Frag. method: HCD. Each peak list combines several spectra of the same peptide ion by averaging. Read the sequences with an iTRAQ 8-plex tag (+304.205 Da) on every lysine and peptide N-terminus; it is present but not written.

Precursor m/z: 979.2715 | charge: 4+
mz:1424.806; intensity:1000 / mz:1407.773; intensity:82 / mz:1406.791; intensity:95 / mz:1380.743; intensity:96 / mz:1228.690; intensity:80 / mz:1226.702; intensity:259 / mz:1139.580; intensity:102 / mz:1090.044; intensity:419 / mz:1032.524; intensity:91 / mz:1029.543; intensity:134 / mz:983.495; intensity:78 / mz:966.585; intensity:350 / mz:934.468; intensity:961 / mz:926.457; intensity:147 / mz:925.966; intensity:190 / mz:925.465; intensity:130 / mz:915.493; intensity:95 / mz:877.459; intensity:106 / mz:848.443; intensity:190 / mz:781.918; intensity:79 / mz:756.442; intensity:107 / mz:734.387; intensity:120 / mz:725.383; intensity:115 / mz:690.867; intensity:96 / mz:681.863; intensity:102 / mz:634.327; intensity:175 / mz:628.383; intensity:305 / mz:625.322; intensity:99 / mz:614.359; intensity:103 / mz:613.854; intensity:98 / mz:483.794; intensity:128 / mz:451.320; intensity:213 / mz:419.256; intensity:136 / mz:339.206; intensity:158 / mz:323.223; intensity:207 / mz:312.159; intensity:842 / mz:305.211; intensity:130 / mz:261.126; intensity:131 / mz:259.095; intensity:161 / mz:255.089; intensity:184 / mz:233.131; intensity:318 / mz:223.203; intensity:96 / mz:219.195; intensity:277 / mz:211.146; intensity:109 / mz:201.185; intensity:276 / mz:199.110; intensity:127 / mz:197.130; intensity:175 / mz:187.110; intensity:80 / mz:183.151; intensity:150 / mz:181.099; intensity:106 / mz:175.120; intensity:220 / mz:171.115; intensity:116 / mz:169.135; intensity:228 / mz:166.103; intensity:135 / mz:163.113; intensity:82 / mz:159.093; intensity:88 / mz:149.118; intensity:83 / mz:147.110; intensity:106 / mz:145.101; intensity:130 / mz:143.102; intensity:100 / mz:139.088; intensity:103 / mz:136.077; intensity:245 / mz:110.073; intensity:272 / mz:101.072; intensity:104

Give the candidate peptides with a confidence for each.
NYGYINHTLSLDGDPVDVLVPTPYPLQPGSVIR
Confidence: firm

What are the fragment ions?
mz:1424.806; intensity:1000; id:y13 / mz:1407.773; intensity:82; id:y13-NH3 / mz:1406.791; intensity:95; id:y13-H2O / mz:1380.743; intensity:96; id:b9 / mz:1228.690; intensity:80; id:unknown / mz:1226.702; intensity:259; id:y11 / mz:1139.580; intensity:102; id:b18 2+ / mz:1090.044; intensity:419; id:b17 2+ / mz:1032.524; intensity:91; id:b16 2+ / mz:1029.543; intensity:134; id:b6 / mz:983.495; intensity:78; id:unknown / mz:966.585; intensity:350; id:y9 / mz:934.468; intensity:961; id:b14 2+ / mz:926.457; intensity:147; id:b14-H2O 2+ iso2 / mz:925.966; intensity:190; id:b14-H2O 2+ iso1 / mz:925.465; intensity:130; id:b14-H2O 2+ / mz:915.493; intensity:95; id:b5 / mz:877.459; intensity:106; id:unknown / mz:848.443; intensity:190; id:b12 2+ / mz:781.918; intensity:79; id:b11-H2O 2+ / mz:756.442; intensity:107; id:y7 / mz:734.387; intensity:120; id:b10 2+ / mz:725.383; intensity:115; id:b10-H2O 2+ / mz:690.867; intensity:96; id:b9 2+ / mz:681.863; intensity:102; id:b9-H2O 2+ / mz:634.327; intensity:175; id:b8 2+ / mz:628.383; intensity:305; id:y6 / mz:625.322; intensity:99; id:b8-H2O 2+ / mz:614.359; intensity:103; id:y11 2+ iso1 / mz:613.854; intensity:98; id:y11 2+ / mz:483.794; intensity:128; id:y9 2+ / mz:451.320; intensity:213; id:unknown / mz:419.256; intensity:136; id:b1 / mz:339.206; intensity:158; id:int PLQ / mz:323.223; intensity:207; id:unknown / mz:312.159; intensity:842; id:int DPV / mz:305.211; intensity:130; id:whole tag / mz:261.126; intensity:131; id:int PY / mz:259.095; intensity:161; id:unknown / mz:255.089; intensity:184; id:unknown / mz:233.131; intensity:318; id:int PY-CO / mz:223.203; intensity:96; id:unknown / mz:219.195; intensity:277; id:unknown / mz:211.146; intensity:109; id:int PL / mz:201.185; intensity:276; id:unknown / mz:199.110; intensity:127; id:int PT / mz:197.130; intensity:175; id:int PV / mz:187.110; intensity:80; id:int SV / mz:183.151; intensity:150; id:int PL-CO / mz:181.099; intensity:106; id:int PT-H2O / mz:175.120; intensity:220; id:y1 / mz:171.115; intensity:116; id:int PT-CO / mz:169.135; intensity:228; id:int PV-CO / mz:166.103; intensity:135; id:unknown / mz:163.113; intensity:82; id:unknown / mz:159.093; intensity:88; id:unknown / mz:149.118; intensity:83; id:unknown / mz:147.110; intensity:106; id:unknown / mz:145.101; intensity:130; id:unknown / mz:143.102; intensity:100; id:unknown / mz:139.088; intensity:103; id:unknown / mz:136.077; intensity:245; id:imm. Y / mz:110.073; intensity:272; id:imm. H / mz:101.072; intensity:104; id:imm. Q

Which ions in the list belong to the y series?
y1, y6, y7, y9, y11 and y13.